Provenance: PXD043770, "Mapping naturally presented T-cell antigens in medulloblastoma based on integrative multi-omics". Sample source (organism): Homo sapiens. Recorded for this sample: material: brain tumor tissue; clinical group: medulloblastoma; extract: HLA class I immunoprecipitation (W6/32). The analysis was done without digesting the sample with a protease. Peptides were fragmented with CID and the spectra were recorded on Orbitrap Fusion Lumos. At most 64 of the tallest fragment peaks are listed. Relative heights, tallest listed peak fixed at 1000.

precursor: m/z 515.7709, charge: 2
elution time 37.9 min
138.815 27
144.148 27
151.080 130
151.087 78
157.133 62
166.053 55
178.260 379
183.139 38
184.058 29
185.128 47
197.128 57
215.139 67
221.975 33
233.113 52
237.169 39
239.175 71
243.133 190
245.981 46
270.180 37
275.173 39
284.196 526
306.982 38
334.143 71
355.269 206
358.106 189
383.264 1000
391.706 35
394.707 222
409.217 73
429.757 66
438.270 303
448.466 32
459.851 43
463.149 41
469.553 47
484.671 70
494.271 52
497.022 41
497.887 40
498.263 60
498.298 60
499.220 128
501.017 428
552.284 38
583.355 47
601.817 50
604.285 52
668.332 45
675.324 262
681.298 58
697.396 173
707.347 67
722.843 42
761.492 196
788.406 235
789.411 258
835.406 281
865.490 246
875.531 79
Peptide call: LELARNPAM[+15.9949]
Confidence: 0.65
Next best: LEIARNPAM[+15.9949] (0.35)
These differ only by I and L, which have the same mass.
Neutral mass: 1029.527 Da
Matched peaks, assuming the first: 166.053 = y(1) | 215.139 = a(2) | 243.133 = b(2) | 334.143 = y(3) | 394.707 = y(7)^2 | 583.355 = b(5) | 604.285 = y(5) | 675.324 = y(6) | 697.396 = b(6) | 788.406 = y(7) | 865.490 = b(8)